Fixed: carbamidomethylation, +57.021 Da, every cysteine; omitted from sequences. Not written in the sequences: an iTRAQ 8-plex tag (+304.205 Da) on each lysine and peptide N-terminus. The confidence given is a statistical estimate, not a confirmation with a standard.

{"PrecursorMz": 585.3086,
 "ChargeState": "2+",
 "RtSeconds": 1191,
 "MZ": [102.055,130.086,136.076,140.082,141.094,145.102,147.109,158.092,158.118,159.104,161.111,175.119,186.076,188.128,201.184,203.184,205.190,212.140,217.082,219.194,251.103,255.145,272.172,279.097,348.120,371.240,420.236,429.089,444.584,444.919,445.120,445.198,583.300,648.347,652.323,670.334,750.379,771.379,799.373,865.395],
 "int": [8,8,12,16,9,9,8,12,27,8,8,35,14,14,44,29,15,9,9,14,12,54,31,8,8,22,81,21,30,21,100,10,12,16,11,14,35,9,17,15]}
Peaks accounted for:
  175.12 y1
  272.17 y2
  371.24 y3
  750.38 y6
  420.24 b1
  583.30 b2
  670.33 b3
  799.37 b4
  158.09 y1-NH3
  255.15 y2-NH3
  652.32 b3-H2O
  771.38 a4
  217.08 int. SE
  251.10 int. YS
  102.06 immonium E
  136.08 immonium Y
Proposed peptide: DYSEVPR
Probability: 99%
Molecular formula: C44[13C]7H80N13[15N]O17
Theoretical neutral mass: 1168.6031 Da
Intensity explained: 45%
Cleavages seen: 6 of 6
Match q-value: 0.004
Source protein: MARVEL domain containing 2 (Marveld2, A0ABK0LD49)
Precursor neutral mass: 1168.603 Da
Residues whose order the peaks leave open: none

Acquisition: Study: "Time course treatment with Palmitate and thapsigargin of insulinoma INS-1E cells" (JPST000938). Organism(s): Rattus rattus. The sample: material: INS-1E insulinoma cells; strain: INS-1E. Peptides were produced with trypsin as the protease. The instrument in this experiment was LTQ Orbitrap Velos; ions were fragmented by HCD.